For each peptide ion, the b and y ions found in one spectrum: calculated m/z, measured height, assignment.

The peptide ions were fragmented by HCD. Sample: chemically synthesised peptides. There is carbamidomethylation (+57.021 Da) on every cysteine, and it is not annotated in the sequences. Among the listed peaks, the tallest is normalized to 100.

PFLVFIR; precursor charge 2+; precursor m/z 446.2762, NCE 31
175.119	17	y1
245.128	40	b2
288.203	4	y2
358.213	9	b3
435.271	19	y3
534.340	40	y4
647.424	100	y5
794.492	75	y6

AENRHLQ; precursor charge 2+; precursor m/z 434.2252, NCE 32
147.076	91	y1
201.087	10	b2
260.160	20	y2
304.649	25	b5^2
334.185	5	y5^2
361.191	10	b6^2
397.219	4	y3
398.707	9	y6^2
471.231	51	b4
553.320	7	y4
608.290	100	b5
667.363	34	y5
721.374	20	b6
796.406	8	y6

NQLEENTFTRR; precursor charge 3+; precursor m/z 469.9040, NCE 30
175.119	9	y1
243.109	13	b2
340.696	4	y5^2
356.193	3	b3
397.717	20	y6^2
462.238	36	y7^2
526.760	97	y8^2
583.302	100	y9^2
647.331	6	y10^2

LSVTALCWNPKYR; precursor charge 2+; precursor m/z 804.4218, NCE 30
175.119	22	y1
201.123	30	b2
300.192	4	b3
338.182	13	y2
401.239	13	b4
472.277	9	b5
563.330	57	y4
568.787	13	y8^2
604.306	9	y9^2
654.830	39	y10^2
677.373	30	y5
704.364	22	y11^2
747.880	4	y12^2
863.452	61	y6
1023.483	100	y7
1136.567	65	y8
1207.604	39	y9
1308.652	39	y10
1407.720	4	y11

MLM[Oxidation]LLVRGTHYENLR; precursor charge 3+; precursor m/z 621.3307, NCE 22
622.828	33	y10^2
679.370	33	y11^2
735.912	67	y12^2
809.430	100	y13^2

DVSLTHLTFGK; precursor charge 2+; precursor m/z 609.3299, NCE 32
147.113	19	y1
204.134	28	y2
215.103	58	b2
302.135	36	b3
351.203	19	y3
402.224	24	y7^2
452.250	29	y4
458.766	17	y8^2
502.282	79	y9^2
551.816	12	y10^2
565.334	31	y5
702.393	46	y6
766.409	12	b7
803.441	89	y7
916.525	19	y8
1003.557	100	y9

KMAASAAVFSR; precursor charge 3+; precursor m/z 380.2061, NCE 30
175.119	26	y1
205.113	4	y3^2
245.128	14	b5^2
254.648	2	y4^2
262.151	29	y2
331.180	4	b3
402.217	6	b4
409.219	100	y3
489.249	11	b5
508.288	41	y4
560.286	26	b6
579.325	19	y5
631.323	20	b7
650.362	2	y6
730.392	2	b8

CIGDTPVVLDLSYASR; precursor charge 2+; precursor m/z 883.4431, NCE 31
175.119	8	y1
262.151	2	y2
274.122	21	b2
331.143	12	b3
446.170	15	b4
496.251	4	y4
547.218	9	b5
583.283	13	y5
610.338	3	y11^2
696.367	27	y6
743.339	3	b7
811.394	22	y7
924.479	38	y8
1023.547	30	y9
1122.615	9	y10
1219.668	100	y11
1320.716	16	y12
1435.743	6	y13
1492.764	25	y14

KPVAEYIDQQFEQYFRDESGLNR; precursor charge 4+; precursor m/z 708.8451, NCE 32
175.119	8	y1
226.155	5	b2
289.162	2	y2
325.223	10	b3
344.687	1	b6^2
396.261	6	b4
401.229	2	b7^2
402.246	1	y3
458.742	8	b8^2
459.267	6	y4
473.739	8	y8^2
522.772	7	b9^2
525.303	21	b5
546.299	11	y5
547.273	17	y9^2
586.801	5	b10^2
628.805	27	y10^2
675.342	9	y6
688.366	61	b6
692.834	44	y11^2
757.355	68	y12^2
790.369	5	y7
801.451	29	b7
830.889	100	y13^2
894.919	32	y14^2
916.477	18	b8
958.948	8	y15^2
1016.461	15	y16^2
1044.536	7	b9
1172.595	4	b10

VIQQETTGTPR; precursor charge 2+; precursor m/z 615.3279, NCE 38
175.119	63	y1
213.160	39	b2
272.172	52	y2
341.218	14	b3
373.219	8	y3
430.241	52	y4
531.289	50	y5
632.336	85	y6
761.379	100	y7
889.437	97	y8
1017.496	72	y9